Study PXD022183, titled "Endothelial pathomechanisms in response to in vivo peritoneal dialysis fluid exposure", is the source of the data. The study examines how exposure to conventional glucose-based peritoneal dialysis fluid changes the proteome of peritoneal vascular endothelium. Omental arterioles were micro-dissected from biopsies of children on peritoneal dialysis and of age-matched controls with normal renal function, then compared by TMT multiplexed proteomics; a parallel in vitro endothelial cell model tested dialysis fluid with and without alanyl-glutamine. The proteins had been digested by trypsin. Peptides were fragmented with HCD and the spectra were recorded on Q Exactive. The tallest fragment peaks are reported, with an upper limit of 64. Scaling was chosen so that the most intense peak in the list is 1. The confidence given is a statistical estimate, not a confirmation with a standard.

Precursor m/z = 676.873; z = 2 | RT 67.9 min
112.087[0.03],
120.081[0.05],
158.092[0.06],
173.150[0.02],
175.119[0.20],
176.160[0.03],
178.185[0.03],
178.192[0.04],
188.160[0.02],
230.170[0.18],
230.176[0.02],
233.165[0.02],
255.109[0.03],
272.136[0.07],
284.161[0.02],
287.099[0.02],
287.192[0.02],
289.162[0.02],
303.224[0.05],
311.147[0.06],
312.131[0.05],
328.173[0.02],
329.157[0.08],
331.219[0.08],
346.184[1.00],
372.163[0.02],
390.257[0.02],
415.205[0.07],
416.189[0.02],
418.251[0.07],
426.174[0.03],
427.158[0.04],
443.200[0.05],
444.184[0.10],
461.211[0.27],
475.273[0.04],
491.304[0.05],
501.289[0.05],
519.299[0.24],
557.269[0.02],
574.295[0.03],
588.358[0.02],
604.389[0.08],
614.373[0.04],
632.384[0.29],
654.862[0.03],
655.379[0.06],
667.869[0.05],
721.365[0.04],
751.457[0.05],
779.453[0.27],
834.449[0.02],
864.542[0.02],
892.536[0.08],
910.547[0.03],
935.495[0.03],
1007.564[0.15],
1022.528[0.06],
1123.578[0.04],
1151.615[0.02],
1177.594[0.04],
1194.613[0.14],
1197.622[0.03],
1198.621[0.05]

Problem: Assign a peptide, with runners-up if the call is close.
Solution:
#1 (tmt)-TSTIFLN(deam)GNR 0.99

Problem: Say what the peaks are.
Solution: 175.119 y1 | 289.162 y2 | 346.184 y3 | 461.211 y4 | 574.295 y5 | 721.365 y6 | 834.449 y7 | 935.495 y8 | 1022.528 y9 | 331.219 b1 | 418.251 b2 | 519.299 b3 | 632.384 b4 | 779.453 b5 | 892.536 b6 | 1007.564 b7 | 158.092 y1-NH3 | 272.136 y2-NH3 | 328.173 y3-H2O | 329.157 y3-NH3 | 443.200 y4-H2O | 444.184 y4-NH3 | 557.269 y5-NH3 | 501.289 b3-H2O | 614.373 b4-H2O | 303.224 a1 | 390.257 a2 | 491.304 a3 | 604.389 a4 | 751.457 a5 | 864.542 a6 | 667.869 precursor-H2O^2+ | 287.099 int N(deam)GN | 112.087 immonium R-NH3 | 120.081 immonium F | 230.170 intact tag

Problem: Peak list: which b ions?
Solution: b1, b2, b3, b4, b5, b6 and b7.

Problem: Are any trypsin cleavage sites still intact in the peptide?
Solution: None present.

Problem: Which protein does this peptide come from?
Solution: Tenascin-X (TNXB, P22105), residues 4043 to 4052.